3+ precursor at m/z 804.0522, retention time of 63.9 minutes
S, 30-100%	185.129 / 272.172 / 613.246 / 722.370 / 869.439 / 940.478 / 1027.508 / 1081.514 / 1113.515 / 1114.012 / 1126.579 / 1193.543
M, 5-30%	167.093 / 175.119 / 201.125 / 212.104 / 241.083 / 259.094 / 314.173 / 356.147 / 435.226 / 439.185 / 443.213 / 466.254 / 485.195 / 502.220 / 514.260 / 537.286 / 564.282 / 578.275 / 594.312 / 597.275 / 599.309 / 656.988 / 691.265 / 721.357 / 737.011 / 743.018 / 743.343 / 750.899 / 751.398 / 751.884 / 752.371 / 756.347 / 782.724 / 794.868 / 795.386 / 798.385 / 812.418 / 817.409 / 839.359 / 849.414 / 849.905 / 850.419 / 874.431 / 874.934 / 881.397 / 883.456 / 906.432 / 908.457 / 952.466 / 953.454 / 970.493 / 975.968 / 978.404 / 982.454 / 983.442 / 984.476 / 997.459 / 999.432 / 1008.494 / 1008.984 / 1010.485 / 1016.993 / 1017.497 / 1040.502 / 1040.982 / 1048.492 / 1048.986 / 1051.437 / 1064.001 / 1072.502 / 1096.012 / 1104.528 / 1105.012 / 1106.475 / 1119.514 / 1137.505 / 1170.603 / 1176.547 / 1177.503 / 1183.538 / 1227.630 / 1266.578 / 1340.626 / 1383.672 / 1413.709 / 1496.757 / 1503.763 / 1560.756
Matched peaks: 175.119 (y1), 272.172 (y2), 466.254 (y3), 594.312 (y4), 722.370 (y5), 869.439 (y6), 435.226 (y6^2+), 940.478 (y7), 1027.508 (y8), 514.260 (y8^2+), 1126.579 (y9), 1227.630 (y10), 1413.709 (y11), 1560.756 (y12), 849.414 (y13^2+), 906.432 (y14^2+), 984.476 (y16^2+), 1048.986 (y17^2+), 1113.515 (y18^2+), 185.129 (b2), 314.173 (b3), 443.213 (b4), 599.309 (b6), 850.419 (b8), 997.459 (b9), 1183.538 (b10), 1010.485 (y8-NH3), 817.409 (y13-CH4SO^2+), 874.431 (y14-CH4SO^2+), 975.968 (y16-NH3^2+), 1016.993 (y17-CH4SO^2+), 1081.514 (y18-CH4SO^2+), 1105.012 (y18-NH3^2+), 1266.578 (b11-H2O), 782.724 (precursor-CH4SO^3+), 798.385 (precursor-NH3^3+), 201.125 (internal-TV), 241.083 (internal-EE-H2O), 259.094 (internal-EE), 874.934 (y14-CH4SO^2+ iso1), 1017.497 (y17-CH4SO^2+ iso1), 1114.012 (y18^2+ iso1)
Leading candidate: AIEEGVNHM(+15.99)WTVSAFQQH(+57.02)PR (0.90)
Mods: oxidation on M9 and carbamidomethylation on H18 | Matched intensity: 61% | Bond coverage: 17 of 19

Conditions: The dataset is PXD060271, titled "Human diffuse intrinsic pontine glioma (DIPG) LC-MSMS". Material from Homo sapiens was analysed. Sample details: material: cells; extract: anti-Flag immunoprecipitation. Digest: trypsin. The peptide ions were fragmented by HCD; the mass spectrometer was Q Exactive HF.